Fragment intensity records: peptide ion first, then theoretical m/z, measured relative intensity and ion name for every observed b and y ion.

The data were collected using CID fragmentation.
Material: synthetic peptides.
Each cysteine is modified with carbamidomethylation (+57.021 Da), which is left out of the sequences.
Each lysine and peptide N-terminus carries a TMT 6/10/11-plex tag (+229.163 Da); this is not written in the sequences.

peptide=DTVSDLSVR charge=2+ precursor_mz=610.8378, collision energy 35
175.119:2.00 y(1);
274.187:1.00 y(2);
345.197:9.00 b(1);
361.219:2.00 y(3);
446.245:4.00 b(2);
474.303:100.00 y(4);
545.313:6.00 b(3);
589.330:11.00 y(5);
632.345:3.00 b(4);
676.362:4.00 y(6);
747.372:95.02 b(5);
775.431:3.00 y(7);
860.456:6.00 b(6);
876.479:11.00 y(8);
947.488:8.00 b(7);
1046.557:4.00 b(8)

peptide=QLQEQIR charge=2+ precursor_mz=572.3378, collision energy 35
175.119:20.00 y(1);
288.203:6.00 y(2);
358.229:56.01 b(1);
416.262:60.99 y(3);
471.313:50.98 b(2);
545.304:17.00 y(4);
599.371:66.99 b(3);
673.363:29.00 y(5);
728.414:93.02 b(4);
786.447:73.00 y(6);
856.473:100.00 b(5);
969.557:48.00 b(6)

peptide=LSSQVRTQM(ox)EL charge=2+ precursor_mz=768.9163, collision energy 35
343.254:25.00 b(1);
638.848:50.00 b(9)^2+;
645.377:25.00 b(4);
703.369:100.00 b(10)^2+;
744.445:25.00 b(5);
1194.578:25.00 y(10)

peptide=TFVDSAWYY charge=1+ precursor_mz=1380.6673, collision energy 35
478.286:6.00 b(2);
577.355:10.00 b(3);
692.382:66.99 b(4);
779.414:27.00 b(5);
804.320:2.00 y(6);
850.451:70.02 b(6);
1036.530:91.02 b(7);
1199.593:100.00 b(8)

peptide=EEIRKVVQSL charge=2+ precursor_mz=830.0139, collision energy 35
347.193:1.00 y(3);
359.213:18.01 b(1);
488.255:29.00 b(2);
529.848:7.00 y(7)^2+;
545.329:1.00 y(5);
557.853:15.00 b(5)^2+;
586.390:54.00 y(8)^2+;
601.339:8.00 b(3);
607.387:35.01 b(6)^2+;
650.911:68.02 y(9)^2+;
656.921:87.99 b(7)^2+;
720.951:95.02 b(8)^2+;
757.441:15.00 b(4);
764.467:100.00 b(9)^2+;
902.587:15.00 y(6);
1058.688:11.00 y(7);
1114.698:2.00 b(5);
1171.772:25.00 y(8);
1213.767:8.00 b(6);
1300.815:8.00 y(9);
1312.835:12.00 b(7);
1440.894:2.00 b(8)

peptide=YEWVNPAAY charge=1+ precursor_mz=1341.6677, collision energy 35
393.234:3.00 b(1);
522.276:20.00 b(2);
708.355:33.01 b(3);
807.424:50.00 b(4);
921.467:100.00 b(5);
1018.520:9.00 b(6);
1089.557:34.01 b(7);
1160.594:66.99 b(8)

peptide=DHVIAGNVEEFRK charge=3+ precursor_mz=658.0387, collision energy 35
291.166:2.33 b(3)^2+;
340.226:19.76 y(3)^2+;
345.197:29.08 b(1);
347.708:3.49 b(4)^2+;
376.276:24.41 y(1);
383.226:3.49 b(5)^2+;
404.748:11.63 y(4)^2+;
411.737:4.65 b(6)^2+;
468.759:13.95 b(7)^2+;
482.256:18.60 b(2);
518.293:8.14 b(8)^2+;
518.803:5.81 y(6)^2+;
532.377:3.49 y(2);
575.825:4.65 y(7)^2+;
581.324:27.91 b(3);
582.814:10.47 b(9)^2+;
604.335:20.94 y(8)^2+;
639.854:31.40 y(9)^2+;
647.335:12.79 b(10)^2+;
679.445:5.81 y(3);
694.409:15.11 b(4);
696.396:50.00 y(10)^2+;
720.870:5.81 b(11)^2+;
745.930:32.57 y(11)^2+;
765.446:9.30 b(5);
798.920:13.95 b(12)^2+;
808.488:20.94 y(4);
814.460:100.00 y(12)^2+;
822.467:4.65 b(6);
936.510:4.65 b(7);
937.530:5.81 y(5);
1035.578:3.49 b(8);
1036.599:2.33 y(6);
1150.642:2.33 y(7);
1164.621:4.65 b(9);
1207.663:3.49 y(8);
1278.700:4.65 y(9);
1293.664:3.49 b(10);
1391.784:4.65 y(10)

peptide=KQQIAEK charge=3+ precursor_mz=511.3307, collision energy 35
288.681:1.00 y(3)^2+;
294.218:8.00 b(1)^2+;
358.247:11.00 b(2)^2+;
376.276:18.99 y(1);
409.253:1.00 y(5)^2+;
422.276:47.00 b(3)^2+;
473.282:3.00 y(6)^2+;
478.818:47.00 b(4)^2+;
505.318:40.99 y(2);
514.337:2.00 b(5)^2+;
576.355:36.01 y(3);
578.858:21.00 b(6)^2+;
587.428:14.00 b(1);
689.440:100.00 y(4);
715.487:2.00 b(2);
817.498:3.00 y(5);
843.545:1.00 b(3);
945.557:3.00 y(6);
956.629:2.00 b(4);
1027.666:2.00 b(5)

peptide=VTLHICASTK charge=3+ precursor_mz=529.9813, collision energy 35
329.239:1.00 b(1);
340.718:100.00 b(4)^2+;
376.276:33.01 y(1);
397.260:30.00 b(5)^2+;
398.215:8.00 y(5)^2+;
430.286:4.00 b(2);
454.757:22.00 y(6)^2+;
477.323:91.99 y(2);
512.794:34.01 b(7)^2+;
523.287:3.00 y(7)^2+;
543.370:38.99 b(3);
556.310:11.00 b(8)^2+;
564.355:52.98 y(3);
579.829:2.00 y(8)^2+;
606.834:2.00 b(9)^2+;
630.353:2.00 y(9)^2+;
635.393:58.98 y(4);
680.429:62.01 b(4);
793.513:12.00 b(5);
795.423:58.98 y(5);
908.507:7.00 y(6)

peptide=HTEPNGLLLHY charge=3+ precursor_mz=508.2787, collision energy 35
182.081:2.00 y(1);
184.118:1.00 b(1)^2+;
234.642:3.00 b(2)^2+;
299.163:22.00 b(3)^2+;
319.140:4.00 y(2);
347.690:3.00 b(4)^2+;
367.229:7.00 b(1);
404.711:12.00 b(5)^2+;
432.224:6.00 y(3);
433.222:14.00 b(6)^2+;
463.758:100.00 y(8)^2+;
468.277:3.00 b(2);
489.764:16.00 b(7)^2+;
528.280:1.00 y(9)^2+;
545.308:9.00 y(4);
546.306:12.00 b(8)^2+;
578.803:2.00 y(10)^2+;
597.319:72.02 b(3);
602.848:5.00 b(9)^2+;
658.392:3.00 y(5);
671.377:6.00 b(10)^2+;
715.414:10.00 y(6);
829.457:3.00 y(7);
926.509:9.00 y(8)

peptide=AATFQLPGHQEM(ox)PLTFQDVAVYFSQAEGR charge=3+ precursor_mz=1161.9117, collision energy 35
361.183:1.00 y(3);
372.244:4.00 b(2);
432.220:3.00 y(4);
473.292:10.00 b(3);
528.759:1.00 y(9)^2+;
560.279:5.00 y(5);
576.822:9.00 b(9)^2+;
613.812:1.00 y(11)^2+;
620.361:10.00 b(4);
640.851:13.00 b(10)^2+;
647.311:16.00 y(6);
671.325:1.00 y(12)^2+;
705.372:25.00 b(11)^2+;
735.355:1.00 y(13)^2+;
748.419:58.98 b(5);
778.890:54.00 b(12)^2+;
794.379:27.00 y(7);
808.889:1.00 y(14)^2+;
827.416:5.00 b(13)^2+;
859.413:4.00 y(15)^2+;
861.503:100.00 b(6);
883.958:26.00 b(14)^2+;
915.955:3.00 y(16)^2+;
934.482:8.00 b(15)^2+;
957.442:77.98 y(8);
958.556:36.01 b(7);
964.481:4.00 y(17)^2+;
1008.017:7.00 b(16)^2+;
1015.577:15.00 b(8);
1037.999:4.00 y(18)^2+;
1056.511:35.01 y(9);
1072.046:20.00 b(17)^2+;
1102.520:3.00 y(19)^2+;
1127.548:47.00 y(10);
1129.559:54.98 b(18)^2+;
1166.549:2.00 y(20)^2+;
1179.094:9.00 b(19)^2+;
1214.612:37.01 b(20)^2+;
1226.616:40.99 y(11);
1235.079:5.00 y(21)^2+;
1264.146:40.99 b(21)^2+;
1280.695:26.00 b(10);
1312.116:31.01 y(23)^2+;
1341.643:25.00 y(12);
1345.678:15.00 b(22)^2+;
1368.658:5.00 y(24)^2+;
1409.737:14.00 b(11);
1419.212:5.00 b(23)^2+;
1432.687:3.00 y(25)^2+;
1462.728:4.00 b(24)^2+;
1469.702:22.00 y(13);
1506.221:3.00 y(26)^2+;
1526.757:4.00 b(25)^2+;
1556.773:17.00 b(12);
1562.276:2.00 b(26)^2+;
1592.264:2.00 y(28)^2+;
1616.770:24.00 y(14);
1626.797:6.00 b(27)^2+;
1653.826:2.00 b(13);
1655.308:2.00 b(28)^2+;
1717.818:20.00 y(15);
1766.910:2.00 b(14);
1830.902:3.00 y(16);
1927.955:25.00 y(17)

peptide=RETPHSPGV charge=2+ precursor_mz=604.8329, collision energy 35
272.160:56.98 y(3);
297.156:3.00 y(6)^2+;
347.680:2.00 y(7)^2+;
359.193:21.00 y(4);
386.271:27.00 b(1);
412.201:21.00 y(8)^2+;
425.740:60.01 b(5)^2+;
469.256:85.99 b(6)^2+;
496.251:25.00 y(5);
515.314:48.00 b(2);
517.783:11.00 b(7)^2+;
546.293:89.99 b(8)^2+;
593.304:41.99 y(6);
616.362:21.00 b(3);
694.352:24.00 y(7);
823.394:6.00 y(8);
850.473:45.00 b(5);
937.505:100.00 b(6);
1034.558:7.00 b(7)

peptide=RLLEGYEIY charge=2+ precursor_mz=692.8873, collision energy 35
295.165:1.00 y(2);
371.245:6.00 b(4)^2+;
386.271:1.00 b(1);
399.755:2.00 b(5)^2+;
481.287:6.00 b(6)^2+;
499.355:1.00 b(2);
545.808:100.00 b(7)^2+;
587.271:4.00 y(4);
602.350:37.99 b(8)^2+;
612.439:3.00 b(3);
741.482:5.00 b(4);
961.567:3.00 b(6);
1090.609:15.00 b(7);
1203.693:4.00 b(8)